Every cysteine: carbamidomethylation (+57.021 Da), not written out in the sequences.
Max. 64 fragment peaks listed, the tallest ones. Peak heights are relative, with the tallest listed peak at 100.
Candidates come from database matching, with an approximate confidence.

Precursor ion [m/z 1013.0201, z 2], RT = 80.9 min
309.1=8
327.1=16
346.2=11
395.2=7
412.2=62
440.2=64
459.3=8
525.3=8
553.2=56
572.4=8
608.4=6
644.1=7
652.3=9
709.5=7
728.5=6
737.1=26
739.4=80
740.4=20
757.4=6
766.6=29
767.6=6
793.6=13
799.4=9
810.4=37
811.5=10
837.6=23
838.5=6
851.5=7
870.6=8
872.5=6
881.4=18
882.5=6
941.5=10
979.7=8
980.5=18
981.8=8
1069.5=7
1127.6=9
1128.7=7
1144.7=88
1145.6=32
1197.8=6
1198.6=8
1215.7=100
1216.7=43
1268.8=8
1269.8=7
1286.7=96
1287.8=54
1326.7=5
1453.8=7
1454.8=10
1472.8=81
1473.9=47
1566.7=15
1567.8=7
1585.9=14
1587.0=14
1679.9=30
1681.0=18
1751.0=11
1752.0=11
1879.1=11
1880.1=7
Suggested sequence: [Gln->pyro-Glu]-QTNIIWAAFCAGHLIAQK (0.50); alternatively [Gln->pyro-Glu]-QTNIIWAAFCAGHIIAQK (0.50)
Mass alone cannot separate the I and L versions.
Marked peaks (best match): 346.2 [y3 +AQK], 459.3 [y4 +I], 572.4 [y5 +L], 709.5 [y6 +H], 766.6 [y7 +G], 837.6 [y8 +A], 1144.7 [y10 +FC], 1215.7 [y11 +A], 608.4 [y11++], 1286.7 [y12 +A], 644.1 [y12++], 1472.8 [y13 +W], 737.1 [y13++], 1585.9 [y14 +I], 327.1 [b3 +[Gln->pyro-Glu]-QTN], 440.2 [b4 +I], 553.2 [b5 +I], 739.4 [b6 +W], 810.4 [b7 +A], 881.4 [b8 +A], 1453.8 [b13], 1566.7 [b14 +L], 1679.9 [b15 +I], 1751.0 [b16 +A], 1879.1 [b17 +Q], 980.5 [y9-NH3], 1127.6 [y10-NH3], 1197.8 [y11-H2O], 1198.6 [y11-NH3], 1268.8 [y12-H2O], 1454.8 [y13-H2O], 309.1 [b3-H2O], 412.2 [a4], 525.3 [a5], 793.6 [y14++ or b7-NH3], 740.4 [b6 isotope], 767.6 [y7 isotope], 811.5 [b7 isotope], 838.5 [y8 isotope], 882.5 [b8 isotope], 1128.7 [y10-NH3 isotope], 1145.6 [y10 isotope], 1216.7 [y11 isotope], 1269.8 [y12-H2O isotope], 1287.8 [y12 isotope], 1473.9 [y13 isotope], 1567.8 [b14 isotope], 1587.0 [y14 isotope], 1681.0 [b15 isotope], 1752.0 [b16 isotope], 1880.1 [b17 isotope]

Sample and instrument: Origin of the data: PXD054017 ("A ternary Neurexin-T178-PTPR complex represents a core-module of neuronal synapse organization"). The study covers Mus musculus and Rattus norvegicus. The sample: material: brain membrane fraction; treatment: affinity purification with anti-GBRG2; method: Orbitrap Elite, CID top10. Digestion of the proteins employed trypsin. Dissociation method: CID. Fragment m/z values are accurate only to about 0.5.